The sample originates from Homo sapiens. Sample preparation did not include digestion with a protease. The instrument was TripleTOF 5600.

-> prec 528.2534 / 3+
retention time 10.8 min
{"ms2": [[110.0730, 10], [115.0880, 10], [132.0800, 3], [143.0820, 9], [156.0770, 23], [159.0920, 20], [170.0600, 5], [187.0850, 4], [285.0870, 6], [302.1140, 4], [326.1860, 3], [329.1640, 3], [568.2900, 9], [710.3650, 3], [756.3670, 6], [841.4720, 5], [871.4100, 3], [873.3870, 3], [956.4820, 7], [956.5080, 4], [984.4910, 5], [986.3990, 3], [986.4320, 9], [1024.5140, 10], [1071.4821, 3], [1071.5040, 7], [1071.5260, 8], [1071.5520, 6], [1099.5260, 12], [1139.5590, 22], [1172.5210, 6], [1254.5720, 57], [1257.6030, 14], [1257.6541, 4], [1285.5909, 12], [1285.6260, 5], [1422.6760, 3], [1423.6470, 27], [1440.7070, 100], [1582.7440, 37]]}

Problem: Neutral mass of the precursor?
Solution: From (m/z − 1.00728) × 3 we get 1581.738 Da.

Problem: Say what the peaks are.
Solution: y1 +H (156.0770) | y3 +GL (326.1860) | y6 +GGQ (568.2900) | y8 +AA (710.3650) | y11 +SAR (1024.5140) | y12 +D (1139.5590) | y13 +D (1254.5720) | y15++ +AW (756.3670) | b2 +AA (143.0820) | b3 +W (329.1640) | b8 (873.3870) | y14-H2O (1422.6760) | y14-NH3 (1423.6470) | a2 (115.0880) | parent (1582.7440) | int. WD (302.1140) | H immonium (110.0730) | W immonium (159.0920)

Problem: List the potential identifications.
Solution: AAWDDSARAAGGQGLH
Est. probability: 99%
Alternative assignments: none found

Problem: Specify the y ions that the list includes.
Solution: y1, y3, y6, y8, y11, y12, y13 and y15.

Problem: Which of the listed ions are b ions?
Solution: b2, b3 and b8.

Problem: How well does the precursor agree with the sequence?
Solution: Error in ppm: +6.3 (calculated m/z 528.2501).

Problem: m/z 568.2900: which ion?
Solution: The annotation at m/z 568.2900 is y6, which stands for the last 6 residues (GGQGLH), charge 1+.